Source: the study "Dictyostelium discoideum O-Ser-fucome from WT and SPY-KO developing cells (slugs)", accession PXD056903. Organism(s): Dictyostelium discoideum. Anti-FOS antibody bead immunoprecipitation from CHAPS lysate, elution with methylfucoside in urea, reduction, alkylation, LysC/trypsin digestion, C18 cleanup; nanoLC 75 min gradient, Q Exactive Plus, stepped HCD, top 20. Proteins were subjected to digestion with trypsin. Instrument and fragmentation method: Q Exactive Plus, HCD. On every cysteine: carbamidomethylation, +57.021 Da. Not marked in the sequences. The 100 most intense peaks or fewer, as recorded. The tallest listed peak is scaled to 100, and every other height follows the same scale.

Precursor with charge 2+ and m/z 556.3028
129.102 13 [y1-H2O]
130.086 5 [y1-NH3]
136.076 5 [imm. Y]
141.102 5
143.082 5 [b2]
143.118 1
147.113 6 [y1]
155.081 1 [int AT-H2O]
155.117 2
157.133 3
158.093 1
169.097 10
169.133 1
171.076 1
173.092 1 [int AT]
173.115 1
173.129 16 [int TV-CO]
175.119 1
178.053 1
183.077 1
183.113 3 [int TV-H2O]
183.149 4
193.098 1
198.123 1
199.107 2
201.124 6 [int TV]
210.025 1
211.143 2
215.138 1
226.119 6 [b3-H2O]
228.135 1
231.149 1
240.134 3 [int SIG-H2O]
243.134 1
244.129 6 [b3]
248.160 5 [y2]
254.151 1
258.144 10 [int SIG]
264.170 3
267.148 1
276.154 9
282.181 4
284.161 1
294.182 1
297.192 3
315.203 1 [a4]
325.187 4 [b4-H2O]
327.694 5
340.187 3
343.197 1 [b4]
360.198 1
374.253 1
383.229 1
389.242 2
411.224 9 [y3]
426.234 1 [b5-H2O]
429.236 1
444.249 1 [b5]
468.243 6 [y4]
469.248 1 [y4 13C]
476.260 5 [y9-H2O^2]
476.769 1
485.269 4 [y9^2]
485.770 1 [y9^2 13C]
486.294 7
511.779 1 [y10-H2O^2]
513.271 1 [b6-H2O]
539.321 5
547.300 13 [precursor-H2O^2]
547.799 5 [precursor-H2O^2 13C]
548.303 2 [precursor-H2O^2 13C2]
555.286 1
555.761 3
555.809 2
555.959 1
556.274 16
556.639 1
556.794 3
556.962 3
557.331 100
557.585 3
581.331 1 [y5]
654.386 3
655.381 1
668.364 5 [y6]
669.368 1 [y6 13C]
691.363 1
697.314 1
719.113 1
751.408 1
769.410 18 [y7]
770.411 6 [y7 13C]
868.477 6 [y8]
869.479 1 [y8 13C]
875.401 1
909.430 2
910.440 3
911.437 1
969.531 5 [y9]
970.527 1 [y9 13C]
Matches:
1. AATVTSIGYTK - 0.99
Precursor mass error: -0.9 ppm
Intensity explained: 45%
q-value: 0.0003
Protein match: cAMP-dependent protein kinase regulatory subunit (pkaR, P05987)